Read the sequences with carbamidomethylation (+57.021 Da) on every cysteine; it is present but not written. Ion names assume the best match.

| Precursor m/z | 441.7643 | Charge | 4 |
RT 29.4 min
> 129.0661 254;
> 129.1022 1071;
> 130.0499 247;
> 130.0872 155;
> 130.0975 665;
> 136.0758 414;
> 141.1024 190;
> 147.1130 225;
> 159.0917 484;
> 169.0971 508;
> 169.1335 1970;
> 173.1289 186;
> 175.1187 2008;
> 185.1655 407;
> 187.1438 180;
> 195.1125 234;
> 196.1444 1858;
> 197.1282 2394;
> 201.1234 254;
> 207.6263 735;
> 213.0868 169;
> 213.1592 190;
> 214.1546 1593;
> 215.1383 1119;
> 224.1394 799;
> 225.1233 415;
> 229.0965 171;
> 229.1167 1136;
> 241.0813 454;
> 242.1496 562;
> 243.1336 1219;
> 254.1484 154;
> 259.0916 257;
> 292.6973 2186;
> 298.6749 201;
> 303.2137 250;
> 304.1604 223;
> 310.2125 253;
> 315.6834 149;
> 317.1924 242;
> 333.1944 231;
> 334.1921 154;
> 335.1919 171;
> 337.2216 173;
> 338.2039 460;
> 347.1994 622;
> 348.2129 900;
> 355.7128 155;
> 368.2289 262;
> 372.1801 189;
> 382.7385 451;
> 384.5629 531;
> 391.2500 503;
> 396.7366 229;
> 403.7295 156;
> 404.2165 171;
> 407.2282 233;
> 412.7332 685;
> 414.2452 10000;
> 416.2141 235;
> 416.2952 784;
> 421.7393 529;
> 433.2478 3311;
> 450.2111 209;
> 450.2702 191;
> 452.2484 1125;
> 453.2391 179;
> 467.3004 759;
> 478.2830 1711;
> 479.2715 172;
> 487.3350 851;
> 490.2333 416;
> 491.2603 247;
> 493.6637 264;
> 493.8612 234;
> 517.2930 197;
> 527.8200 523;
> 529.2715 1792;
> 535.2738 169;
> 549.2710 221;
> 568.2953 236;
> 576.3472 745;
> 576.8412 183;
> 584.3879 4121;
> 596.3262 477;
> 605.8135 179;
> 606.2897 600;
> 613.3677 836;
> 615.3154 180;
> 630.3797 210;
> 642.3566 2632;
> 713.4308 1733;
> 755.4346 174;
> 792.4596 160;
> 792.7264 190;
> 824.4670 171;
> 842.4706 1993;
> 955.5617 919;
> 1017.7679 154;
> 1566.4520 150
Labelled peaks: 175.1187 is y1; 303.2137 is y2; 416.2952 is y3; 487.3350 is y4; 584.3879 is y5; 292.6973 is y5 2+; 713.4308 is y6; 842.4706 is y7; 421.7393 is y7 2+; 955.5617 is y8; 478.2830 is y8 2+; 527.8200 is y9 2+; 576.3472 is y10 2+; 384.5629 is y10 3+; 129.1022 is b2 2+; 613.3677 is b5; 355.7128 is b6 2+; 348.2129 is y6-H2O 2+; 824.4670 is y7-H2O; 412.7332 is y7-H2O 2+; 467.3004 is b4-H2O; 298.6749 is b5-NH3 2+; 347.1994 is b6-NH3 2+; 792.4596 is b7-NH3; 396.7366 is b7-NH3 2+; 310.2125 is int PVI; 568.2953 is int PVIEE
Proposed sequence: KKVEQPVIEEPALKR, probability 99%
Elemental formula: C79H138N22O23 | Mass error: -1.4 ppm | Bonds covered: 11 of 14 | Observed mass: 1763.028 Da

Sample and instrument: The sample originates from Homo sapiens. Experimental condition: method: label-free. Peptides were produced with trypsin as the protease. Fragmented by HCD.